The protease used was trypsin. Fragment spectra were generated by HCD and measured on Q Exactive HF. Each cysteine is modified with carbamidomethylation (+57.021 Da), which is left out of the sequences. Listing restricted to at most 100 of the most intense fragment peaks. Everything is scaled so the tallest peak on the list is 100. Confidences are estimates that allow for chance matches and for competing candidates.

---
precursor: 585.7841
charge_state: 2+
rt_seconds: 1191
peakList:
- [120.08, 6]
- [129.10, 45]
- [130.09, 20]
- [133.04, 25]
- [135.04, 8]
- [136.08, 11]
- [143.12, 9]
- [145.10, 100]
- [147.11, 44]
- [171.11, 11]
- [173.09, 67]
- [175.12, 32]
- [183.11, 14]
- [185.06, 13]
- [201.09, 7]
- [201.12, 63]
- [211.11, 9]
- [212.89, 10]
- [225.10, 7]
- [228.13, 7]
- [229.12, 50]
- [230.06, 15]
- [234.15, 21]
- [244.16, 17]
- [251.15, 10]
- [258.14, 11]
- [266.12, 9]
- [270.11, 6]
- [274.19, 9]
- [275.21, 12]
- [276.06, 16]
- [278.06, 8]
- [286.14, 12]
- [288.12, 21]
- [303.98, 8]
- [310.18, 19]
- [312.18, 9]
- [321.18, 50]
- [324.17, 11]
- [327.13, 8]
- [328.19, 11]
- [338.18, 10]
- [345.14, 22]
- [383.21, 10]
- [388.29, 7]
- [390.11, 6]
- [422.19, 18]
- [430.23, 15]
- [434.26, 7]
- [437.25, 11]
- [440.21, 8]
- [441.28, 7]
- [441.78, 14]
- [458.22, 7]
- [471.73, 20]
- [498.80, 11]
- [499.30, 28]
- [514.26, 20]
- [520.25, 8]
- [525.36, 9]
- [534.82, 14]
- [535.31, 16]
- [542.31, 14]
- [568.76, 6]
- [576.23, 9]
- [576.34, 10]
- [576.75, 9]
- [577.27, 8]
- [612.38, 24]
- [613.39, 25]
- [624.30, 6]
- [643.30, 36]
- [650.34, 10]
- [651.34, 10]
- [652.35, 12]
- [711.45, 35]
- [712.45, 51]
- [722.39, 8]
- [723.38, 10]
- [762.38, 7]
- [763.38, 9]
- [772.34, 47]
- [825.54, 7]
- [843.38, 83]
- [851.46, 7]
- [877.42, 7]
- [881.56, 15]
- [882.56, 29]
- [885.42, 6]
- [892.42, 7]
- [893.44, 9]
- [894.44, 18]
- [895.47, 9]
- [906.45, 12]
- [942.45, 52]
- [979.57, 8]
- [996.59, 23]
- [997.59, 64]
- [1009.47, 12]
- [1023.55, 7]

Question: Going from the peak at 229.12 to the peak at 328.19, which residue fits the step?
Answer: The difference is 99.07, which corresponds to valine (V), residue mass 99.07.

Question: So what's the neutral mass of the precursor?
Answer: Applying (m/z − 1.00728) × 2 yields 1169.554 Da.

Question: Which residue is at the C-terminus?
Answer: Arginine, written R.

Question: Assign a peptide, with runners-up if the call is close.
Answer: EVVAEEMAHR
Assignment confidence: confident, 99%

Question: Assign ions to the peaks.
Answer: {"175.12": "y1", "201.12": "a2", "211.11": "b2-H2O", "229.12": "b2", "310.18": "b3-H2O", "312.18": "y2", "328.19": "b3", "383.21": "y3", "422.19": "y7++", "471.73": "y8++", "514.26": "y4", "577.27": "p-NH3++", "643.30": "y5", "772.34": "y6", "843.38": "y7", "942.45": "y8"}

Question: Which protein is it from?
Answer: Formin-binding protein 1-like (FNBP1L, Q5T0N5), residues 87 to 96.

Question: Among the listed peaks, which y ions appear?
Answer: y1, y2, y3, y4, y5, y6, y7 and y8.